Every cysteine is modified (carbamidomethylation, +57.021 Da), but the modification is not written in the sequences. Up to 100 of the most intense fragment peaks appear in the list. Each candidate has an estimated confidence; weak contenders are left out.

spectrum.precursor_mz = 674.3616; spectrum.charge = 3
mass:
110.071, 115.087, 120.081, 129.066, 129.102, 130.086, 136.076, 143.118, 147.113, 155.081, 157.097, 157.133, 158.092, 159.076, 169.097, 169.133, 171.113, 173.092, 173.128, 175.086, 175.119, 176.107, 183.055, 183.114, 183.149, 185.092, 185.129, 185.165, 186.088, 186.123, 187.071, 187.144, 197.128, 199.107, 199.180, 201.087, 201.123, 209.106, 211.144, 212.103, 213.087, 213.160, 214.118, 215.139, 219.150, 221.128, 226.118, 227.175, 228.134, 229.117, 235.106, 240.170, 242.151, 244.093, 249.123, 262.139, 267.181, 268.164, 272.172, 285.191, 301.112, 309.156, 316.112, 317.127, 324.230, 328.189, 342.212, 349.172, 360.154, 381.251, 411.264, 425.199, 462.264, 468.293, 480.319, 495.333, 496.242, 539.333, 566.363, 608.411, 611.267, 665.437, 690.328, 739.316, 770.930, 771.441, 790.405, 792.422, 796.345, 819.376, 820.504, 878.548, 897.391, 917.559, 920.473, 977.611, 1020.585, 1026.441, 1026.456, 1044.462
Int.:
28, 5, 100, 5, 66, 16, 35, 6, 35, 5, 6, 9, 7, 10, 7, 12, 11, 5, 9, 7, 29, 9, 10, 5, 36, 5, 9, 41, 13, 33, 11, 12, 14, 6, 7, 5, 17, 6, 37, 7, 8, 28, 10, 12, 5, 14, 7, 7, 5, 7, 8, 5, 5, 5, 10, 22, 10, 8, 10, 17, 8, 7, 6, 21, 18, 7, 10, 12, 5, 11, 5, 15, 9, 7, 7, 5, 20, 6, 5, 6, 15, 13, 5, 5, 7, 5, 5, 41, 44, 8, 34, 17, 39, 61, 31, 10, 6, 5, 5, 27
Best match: GKVPIIGVGGVFTGQDAYDK (almost certain, 99%)
Modified residues: none
Share of listed intensity explained: 43%
Cleavages seen: 16 of 19
Peak annotations:
147.113	y1
262.139	y2
425.199	y3
496.242	y4
611.267	y5
739.316	y6
796.345	y7
897.391	y8
1044.462	y9
186.123	b2
285.191	b3
495.333	b5
608.411	b6
665.437	b7
411.264	b9^2+
878.548	b10
977.611	b11
129.102	y1-H2O
130.086	y1-NH3
1026.456	y9-H2O
169.097	b2-NH3
267.181	b3-H2O
268.164	b3-NH3
183.114	b4-NH3^2+
214.118	int. GVG
301.112	int. GQD
324.230	int. PII
381.251	int. PIIG
480.319	int. PIIGV
120.081	F immonium
136.076	Y immonium

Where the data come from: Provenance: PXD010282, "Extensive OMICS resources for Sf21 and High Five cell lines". The study's record names Spodoptera frugiperda and Trichoplusia ni. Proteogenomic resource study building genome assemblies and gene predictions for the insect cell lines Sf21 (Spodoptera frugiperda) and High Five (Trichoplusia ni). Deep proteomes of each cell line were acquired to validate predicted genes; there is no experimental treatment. Recorded for this sample: strain: Sf21; material: cells; extract: tryptic peptides, high pH reversed-phase prefractionated; method: MaxQuant Andromeda peak list, HCD FTMS. Digested with trypsin. Fragment m/z values are singly charged equivalents where a charge could be assigned, and as recorded otherwise.